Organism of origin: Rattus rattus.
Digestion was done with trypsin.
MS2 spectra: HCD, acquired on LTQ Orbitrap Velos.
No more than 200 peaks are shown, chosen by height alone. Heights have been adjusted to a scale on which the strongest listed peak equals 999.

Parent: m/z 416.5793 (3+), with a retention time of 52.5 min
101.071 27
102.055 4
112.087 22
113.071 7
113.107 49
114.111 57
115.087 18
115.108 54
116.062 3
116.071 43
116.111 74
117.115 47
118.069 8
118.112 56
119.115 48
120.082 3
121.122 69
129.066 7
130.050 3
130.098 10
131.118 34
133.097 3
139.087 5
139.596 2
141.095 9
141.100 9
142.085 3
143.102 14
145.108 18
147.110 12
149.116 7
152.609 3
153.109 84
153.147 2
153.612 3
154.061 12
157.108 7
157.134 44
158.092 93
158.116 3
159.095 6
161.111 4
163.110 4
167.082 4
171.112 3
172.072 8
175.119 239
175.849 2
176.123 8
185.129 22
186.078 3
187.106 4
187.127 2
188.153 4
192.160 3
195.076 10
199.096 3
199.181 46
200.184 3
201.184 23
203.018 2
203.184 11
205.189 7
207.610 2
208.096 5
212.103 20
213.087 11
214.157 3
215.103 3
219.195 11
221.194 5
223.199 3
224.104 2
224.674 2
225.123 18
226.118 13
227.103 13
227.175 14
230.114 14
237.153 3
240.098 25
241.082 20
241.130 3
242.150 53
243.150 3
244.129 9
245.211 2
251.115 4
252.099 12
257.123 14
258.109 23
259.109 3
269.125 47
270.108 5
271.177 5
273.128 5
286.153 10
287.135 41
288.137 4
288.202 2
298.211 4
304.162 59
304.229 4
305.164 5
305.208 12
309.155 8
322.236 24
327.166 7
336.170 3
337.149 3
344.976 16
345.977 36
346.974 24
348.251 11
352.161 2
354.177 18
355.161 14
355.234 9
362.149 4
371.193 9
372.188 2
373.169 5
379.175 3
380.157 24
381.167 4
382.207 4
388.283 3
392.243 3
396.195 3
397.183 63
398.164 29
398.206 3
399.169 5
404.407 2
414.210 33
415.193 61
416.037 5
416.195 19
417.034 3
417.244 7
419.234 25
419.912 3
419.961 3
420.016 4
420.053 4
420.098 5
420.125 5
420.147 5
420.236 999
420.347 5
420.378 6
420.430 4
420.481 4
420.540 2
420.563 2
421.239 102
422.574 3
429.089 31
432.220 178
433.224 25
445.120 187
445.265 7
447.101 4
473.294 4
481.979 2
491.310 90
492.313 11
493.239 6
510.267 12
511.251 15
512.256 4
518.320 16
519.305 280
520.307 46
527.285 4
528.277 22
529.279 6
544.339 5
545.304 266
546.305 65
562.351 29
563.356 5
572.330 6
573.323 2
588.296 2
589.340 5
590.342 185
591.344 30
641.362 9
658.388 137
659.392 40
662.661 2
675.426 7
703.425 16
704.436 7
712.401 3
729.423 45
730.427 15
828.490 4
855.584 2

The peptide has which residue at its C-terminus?
R = arginine.

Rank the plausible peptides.
1. [+304.2054]-DVALLQER 99%

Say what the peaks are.
175.12 y1 | 304.16 y2 | 432.22 y3 | 545.30 y4 | 658.39 y5 | 729.42 y6 | 828.49 y7 | 420.24 b1 | 519.31 b2 | 590.34 b3 | 703.43 b4 | 157.11 y1-H2O | 158.09 y1-NH3 | 286.15 y2-H2O | 287.14 y2-NH3 | 414.21 y3-H2O | 207.61 y3-H2O(2+) | 208.10 y3-NH3(2+) | 527.29 y4-H2O | 528.28 y4-NH3 | 641.36 y5-NH3 | 712.40 y6-NH3 | 572.33 b3-H2O | 392.24 a1 | 491.31 a2 | 562.35 a3 | 675.43 a4 | 157.13 internal-AL-CO | 171.11 internal-VA | 185.13 internal-AL | 199.18 internal-LL-CO | 214.16 internal-LQ-CO | 227.18 internal-LL | 230.11 internal-QE-CO | 240.10 internal-QE-H2O | 242.15 internal-LQ | 258.11 internal-QE | 298.21 internal-ALL | 355.23 internal-LLQ | 371.19 internal-LQE | 101.07 imm Q | 102.06 imm E | 112.09 imm R-NH3 | 305.21 whole tag | 113.11 reporter | 114.11 reporter | 115.11 reporter | 116.11 reporter | 117.12 reporter | 118.11 reporter | 119.12 reporter | 121.12 reporter | 159.10 y1-NH3 M+1 | 176.12 y1 M+1 | 200.18 internal-LL-CO M+1 | 243.15 internal-LQ M+1 | 259.11 internal-QE M+1 | 288.14 y2-NH3 M+1 | 305.16 y2 M+1 | 433.22 y3 M+1 | 492.31 a2 M+1 | 520.31 b2 M+1 | 529.28 y4-NH3 M+1 | 546.31 y4 M+1 | 563.36 a3 M+1 | 591.34 b3 M+1 | 659.39 y5 M+1 | 704.44 b4 M+1 | 730.43 y6 M+1

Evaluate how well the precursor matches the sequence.
Calc. m/z 416.5802, error -2.2 ppm.

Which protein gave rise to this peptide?
Melanoma-associated antigen D1 (Maged1, Q9ES73, Rattus norvegicus), residues 464 to 471.